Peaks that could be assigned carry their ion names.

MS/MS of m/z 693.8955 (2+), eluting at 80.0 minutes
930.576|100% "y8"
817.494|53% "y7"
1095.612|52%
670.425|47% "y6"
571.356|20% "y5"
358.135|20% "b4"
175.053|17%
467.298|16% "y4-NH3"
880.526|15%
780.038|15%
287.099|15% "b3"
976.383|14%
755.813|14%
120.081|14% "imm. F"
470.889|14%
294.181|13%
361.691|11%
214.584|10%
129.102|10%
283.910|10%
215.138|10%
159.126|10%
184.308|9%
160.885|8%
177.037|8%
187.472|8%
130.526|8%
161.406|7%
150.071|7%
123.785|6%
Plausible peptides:
1. NGDAVLFVSPLVR	0.90
Modifications: none | Backbone bonds with an ion: 6 of 12 | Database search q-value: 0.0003 | Protein match: Ribonuclease VapC (vapC, A0A2K8U3M5) | Species: Candidatus Thiodictyon | Measured neutral mass: 1385.776 Da

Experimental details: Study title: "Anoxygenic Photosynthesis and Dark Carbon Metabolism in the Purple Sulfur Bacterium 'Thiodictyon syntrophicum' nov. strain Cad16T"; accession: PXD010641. Species of origin: Candidatus Thiodictyon syntrophicum str. Cad16. Conditions of this sample: strain: Cad16T; genome: GCA_002813775.1; material: cells from in situ dialysis bag culture; medium: autotrophic Pfennig's medium II; setting: Lake Cadagno chemocline, in situ. Proteins were cut into peptides with trypsin. Setup: Q Exactive, HCD.